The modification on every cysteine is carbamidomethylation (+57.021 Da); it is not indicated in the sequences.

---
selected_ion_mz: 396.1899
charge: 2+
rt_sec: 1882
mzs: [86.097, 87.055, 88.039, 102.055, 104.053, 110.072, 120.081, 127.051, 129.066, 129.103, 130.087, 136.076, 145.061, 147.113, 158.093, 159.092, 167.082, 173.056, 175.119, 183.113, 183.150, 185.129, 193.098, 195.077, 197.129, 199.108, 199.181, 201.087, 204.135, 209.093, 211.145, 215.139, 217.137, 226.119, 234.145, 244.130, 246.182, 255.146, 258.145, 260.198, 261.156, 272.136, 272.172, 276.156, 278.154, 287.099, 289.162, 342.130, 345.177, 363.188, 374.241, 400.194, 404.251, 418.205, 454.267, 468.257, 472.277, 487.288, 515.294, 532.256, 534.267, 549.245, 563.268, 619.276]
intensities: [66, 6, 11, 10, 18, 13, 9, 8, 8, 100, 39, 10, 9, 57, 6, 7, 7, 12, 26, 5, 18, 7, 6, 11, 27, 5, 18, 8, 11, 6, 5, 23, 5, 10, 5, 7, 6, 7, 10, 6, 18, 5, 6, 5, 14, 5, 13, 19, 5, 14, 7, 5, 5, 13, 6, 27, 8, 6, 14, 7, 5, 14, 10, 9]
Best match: DGNMLNK (95%)
Molecular formula: C31H54N10O12S; Calculated monoisotopic mass: 790.3643 Da; Mass error: +1.1 ppm; Explained intensity: 41%; Bond coverage: 5 of 6; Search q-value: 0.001; Protein match: Peptidase S8/S53 domain-containing protein (HMPREF0397_0100, D5RA65); Protein positions: 319-325; Neutral mass: 790.365 Da; Residues whose order the peaks leave open: D1-G2
Peaks accounted for: 129.103 is y1-H2O, 86.097 is imm L/I, 147.113 is y1, 130.087 is y1-NH3, 104.053 is imm M, 261.156 is y2, 173.056 is b2, 88.039 is a1, 145.061 is a2, 244.130 is y2-NH3, 374.241 is y3, 87.055 is imm N, 287.099 is b3

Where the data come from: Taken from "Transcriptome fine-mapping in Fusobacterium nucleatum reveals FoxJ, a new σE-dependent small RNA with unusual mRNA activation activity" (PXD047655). The sample was taken from Fusobacterium nucleatum subsp. nucleatum ATCC 23726. Conditions of this sample: strain: ATCC 23726; material: cells; genome: NZ_CP028109.1. Proteolysis: trypsin. Fragmentation: HCD; instrument: Orbitrap Fusion.